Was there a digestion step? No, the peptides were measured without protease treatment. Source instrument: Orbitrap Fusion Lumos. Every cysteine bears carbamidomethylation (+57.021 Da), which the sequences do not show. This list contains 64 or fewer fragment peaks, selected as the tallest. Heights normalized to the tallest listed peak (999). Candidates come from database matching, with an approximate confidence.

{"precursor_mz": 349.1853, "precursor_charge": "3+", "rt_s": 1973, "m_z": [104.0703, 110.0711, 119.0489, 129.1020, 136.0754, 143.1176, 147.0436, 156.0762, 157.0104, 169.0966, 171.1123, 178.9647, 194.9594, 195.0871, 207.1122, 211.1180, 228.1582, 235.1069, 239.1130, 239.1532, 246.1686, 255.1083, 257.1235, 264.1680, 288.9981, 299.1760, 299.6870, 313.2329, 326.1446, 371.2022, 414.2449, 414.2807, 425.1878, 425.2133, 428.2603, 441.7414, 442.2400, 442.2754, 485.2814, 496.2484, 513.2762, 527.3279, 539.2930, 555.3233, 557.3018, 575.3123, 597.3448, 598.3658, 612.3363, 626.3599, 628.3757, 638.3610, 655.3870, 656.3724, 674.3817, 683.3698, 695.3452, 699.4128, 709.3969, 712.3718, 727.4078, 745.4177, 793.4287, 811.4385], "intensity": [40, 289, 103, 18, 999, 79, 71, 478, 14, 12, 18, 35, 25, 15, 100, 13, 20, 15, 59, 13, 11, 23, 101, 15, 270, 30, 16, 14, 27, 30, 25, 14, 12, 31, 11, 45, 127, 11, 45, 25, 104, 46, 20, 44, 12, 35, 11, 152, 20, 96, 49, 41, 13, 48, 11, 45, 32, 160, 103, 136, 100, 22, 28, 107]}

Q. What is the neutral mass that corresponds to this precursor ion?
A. Subtract 1.00728 from the m/z and multiply the result by 3: 1044.534 Da.

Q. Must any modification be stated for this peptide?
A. No modification to report.

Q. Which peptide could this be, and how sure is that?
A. YAVDRAITH, near certain

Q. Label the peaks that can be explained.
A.
110.0711: Imm-H
136.0754: Imm-Y
143.1176: int AV-CO
156.0762: y1
171.1123: int AV
207.1122: a2
235.1069: b2
239.1130: y2-H2O
257.1235: y2
299.1760: y5 2+
371.2022: int VDR
441.7414: y8 2+
442.2400: int AVDR
442.2754: int RAIT
597.3448: y5
695.3452: y6-NH3
712.3718: y6
793.4287: y7-H2O
811.4385: y7

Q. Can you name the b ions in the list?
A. b2.

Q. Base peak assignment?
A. At m/z 136.0754: Imm-Y, corresponding to the immonium ion of tyrosine.